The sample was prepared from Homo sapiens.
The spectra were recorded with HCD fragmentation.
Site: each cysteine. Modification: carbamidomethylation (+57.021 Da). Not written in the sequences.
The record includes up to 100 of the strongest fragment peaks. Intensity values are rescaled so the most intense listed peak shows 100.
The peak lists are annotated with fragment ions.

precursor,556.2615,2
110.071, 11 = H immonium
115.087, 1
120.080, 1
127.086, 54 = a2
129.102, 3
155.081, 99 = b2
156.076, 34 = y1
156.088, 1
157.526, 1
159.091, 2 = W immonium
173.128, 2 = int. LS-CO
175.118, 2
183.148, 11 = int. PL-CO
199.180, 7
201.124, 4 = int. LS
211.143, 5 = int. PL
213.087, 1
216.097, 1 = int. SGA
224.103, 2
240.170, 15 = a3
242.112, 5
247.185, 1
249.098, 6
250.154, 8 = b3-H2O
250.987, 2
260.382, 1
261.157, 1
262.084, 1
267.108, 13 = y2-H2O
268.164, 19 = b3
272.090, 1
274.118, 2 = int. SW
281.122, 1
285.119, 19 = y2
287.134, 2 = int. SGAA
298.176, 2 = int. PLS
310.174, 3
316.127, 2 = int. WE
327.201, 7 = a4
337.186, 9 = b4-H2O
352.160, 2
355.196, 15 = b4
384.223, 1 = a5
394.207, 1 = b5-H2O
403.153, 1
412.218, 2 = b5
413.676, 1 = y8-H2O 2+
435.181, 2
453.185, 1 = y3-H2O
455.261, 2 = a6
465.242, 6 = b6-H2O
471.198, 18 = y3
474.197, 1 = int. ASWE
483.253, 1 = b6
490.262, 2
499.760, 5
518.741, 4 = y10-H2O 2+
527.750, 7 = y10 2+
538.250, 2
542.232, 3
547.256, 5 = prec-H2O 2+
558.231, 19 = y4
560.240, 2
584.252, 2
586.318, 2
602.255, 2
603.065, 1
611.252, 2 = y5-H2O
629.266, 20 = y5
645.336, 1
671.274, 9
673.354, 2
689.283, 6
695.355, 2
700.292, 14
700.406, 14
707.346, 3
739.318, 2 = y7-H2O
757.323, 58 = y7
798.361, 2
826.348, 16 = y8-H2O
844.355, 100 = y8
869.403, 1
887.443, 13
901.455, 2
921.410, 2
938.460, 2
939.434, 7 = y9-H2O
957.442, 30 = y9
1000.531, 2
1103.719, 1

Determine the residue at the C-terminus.
Histidine [H].

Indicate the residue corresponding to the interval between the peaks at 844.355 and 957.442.
Spacing 113.087 -> leucine or isoleucine (L/I), residue mass 113.084.

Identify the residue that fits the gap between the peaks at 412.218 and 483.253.
They sit 71.035 apart, and that matches alanine (A) (residue mass 71.037).

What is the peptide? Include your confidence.
GPLSGAASWEH (high)

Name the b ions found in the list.
b2, b3, b4, b5 and b6.

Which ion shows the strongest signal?
m/z 844.355: y8, the last 8 residues (SGAASWEH), charge 1+.